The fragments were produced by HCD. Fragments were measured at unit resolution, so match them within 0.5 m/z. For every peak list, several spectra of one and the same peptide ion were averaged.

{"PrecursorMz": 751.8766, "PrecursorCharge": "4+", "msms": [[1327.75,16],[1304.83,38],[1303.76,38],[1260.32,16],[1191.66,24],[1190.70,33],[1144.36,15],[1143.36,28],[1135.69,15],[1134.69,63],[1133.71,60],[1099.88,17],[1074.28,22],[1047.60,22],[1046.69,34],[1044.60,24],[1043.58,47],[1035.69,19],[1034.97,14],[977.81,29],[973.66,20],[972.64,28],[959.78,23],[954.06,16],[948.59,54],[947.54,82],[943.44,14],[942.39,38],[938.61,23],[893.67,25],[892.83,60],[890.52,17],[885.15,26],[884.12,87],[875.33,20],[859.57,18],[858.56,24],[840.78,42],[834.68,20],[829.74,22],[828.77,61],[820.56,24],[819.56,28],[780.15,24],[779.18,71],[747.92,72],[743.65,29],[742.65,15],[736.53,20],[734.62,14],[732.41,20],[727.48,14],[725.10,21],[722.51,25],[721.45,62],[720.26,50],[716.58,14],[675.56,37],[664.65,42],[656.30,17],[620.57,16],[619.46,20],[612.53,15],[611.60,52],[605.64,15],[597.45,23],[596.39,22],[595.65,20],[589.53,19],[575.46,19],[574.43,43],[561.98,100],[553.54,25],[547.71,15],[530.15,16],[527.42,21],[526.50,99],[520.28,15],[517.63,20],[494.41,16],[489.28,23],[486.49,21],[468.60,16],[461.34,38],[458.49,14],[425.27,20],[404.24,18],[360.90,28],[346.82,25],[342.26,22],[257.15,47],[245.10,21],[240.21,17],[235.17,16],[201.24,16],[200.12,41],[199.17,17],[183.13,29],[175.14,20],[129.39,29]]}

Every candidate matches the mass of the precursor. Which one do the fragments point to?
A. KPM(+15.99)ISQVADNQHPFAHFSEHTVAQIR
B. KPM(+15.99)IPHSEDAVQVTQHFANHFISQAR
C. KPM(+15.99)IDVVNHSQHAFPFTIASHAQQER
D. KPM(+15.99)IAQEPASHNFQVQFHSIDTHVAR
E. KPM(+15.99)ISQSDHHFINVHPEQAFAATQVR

B.

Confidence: near certain, 99%
Matched peaks: 561.98 is b10(2+), 526.50 is b9(2+), 779.18 is y13(2+), 721.45 is y6, 828.77 is y14(2+), 892.83 is y15(2+), 1133.71 is b20-18(2+), 611.60 is b11(2+), 720.26 is b6, 1043.58 is y9, 574.43 is y5, 840.78 is y22(3+), 664.65 is y11(2+), 461.34 is y4, 942.39 is y16(2+), 675.56 is b12(2+), 1190.70 is y10, 977.81 is y17(2+), 360.90 is b6(2+), 972.64 is y8, 1143.36 is y20(2+), 722.51 is y6 M+1, 1044.60 is y9 M+1, 1191.66 is y10 M+1, 858.56 is y7, 959.78 is y25(3+), 1074.28 is b19(2+), 725.10 is b13(2+), 175.14 is y1, 973.66 is y8 M+1, 575.46 is y5 M+1, 404.24 is b7(2+), 1099.88 is y19(2+), 1327.75 is y11, 1260.32 is y22(2+), 1034.97 is y18(2+)